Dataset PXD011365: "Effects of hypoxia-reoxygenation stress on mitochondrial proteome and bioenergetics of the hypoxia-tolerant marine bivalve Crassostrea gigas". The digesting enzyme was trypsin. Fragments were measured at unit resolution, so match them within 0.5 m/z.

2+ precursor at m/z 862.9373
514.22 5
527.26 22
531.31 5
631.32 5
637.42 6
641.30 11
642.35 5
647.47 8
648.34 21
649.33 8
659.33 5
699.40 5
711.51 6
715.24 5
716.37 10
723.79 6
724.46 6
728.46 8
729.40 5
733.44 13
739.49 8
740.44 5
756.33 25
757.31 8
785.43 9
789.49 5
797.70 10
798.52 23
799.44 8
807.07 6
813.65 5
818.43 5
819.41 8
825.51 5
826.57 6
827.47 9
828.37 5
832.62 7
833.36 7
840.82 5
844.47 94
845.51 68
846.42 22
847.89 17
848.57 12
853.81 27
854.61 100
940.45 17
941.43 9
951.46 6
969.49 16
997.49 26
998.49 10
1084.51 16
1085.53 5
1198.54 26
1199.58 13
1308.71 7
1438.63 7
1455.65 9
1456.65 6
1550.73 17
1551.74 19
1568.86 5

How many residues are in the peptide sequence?
15 residues long.

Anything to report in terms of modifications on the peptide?
No, nothing to report.

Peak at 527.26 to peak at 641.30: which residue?
Difference 114.04, in line with asparagine (N) (residue mass 114.04).

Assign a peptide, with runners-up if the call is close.
IRQENSGPSPQNIER
Posterior probability: 99%
Alternative assignments: none

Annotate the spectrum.
514.22	y_4-NH3
527.26	b_4
531.31	y_4
641.30	b_5
659.33	y_5
756.33	y_6
757.31	y_6 13C
785.43	b_7
825.51	y_7-H2O
853.81	precursor-H2O²⁺
940.45	y_8
941.43	y_8 13C
951.46	b_9-H2O
969.49	b_9
997.49	y_9
998.49	y_9 13C
1084.51	y_10
1085.53	y_10 13C
1198.54	y_11
1199.58	y_11 13C
1308.71	b_12
1438.63	y_13-NH3
1455.65	y_13
1456.65	y_13 13C
1550.73	b_14
1551.74	b_14 13C

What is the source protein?
Vitellogenin (A0A8W8LNZ3), residues 1607 to 1621; number of other genes with the same peptide: 1.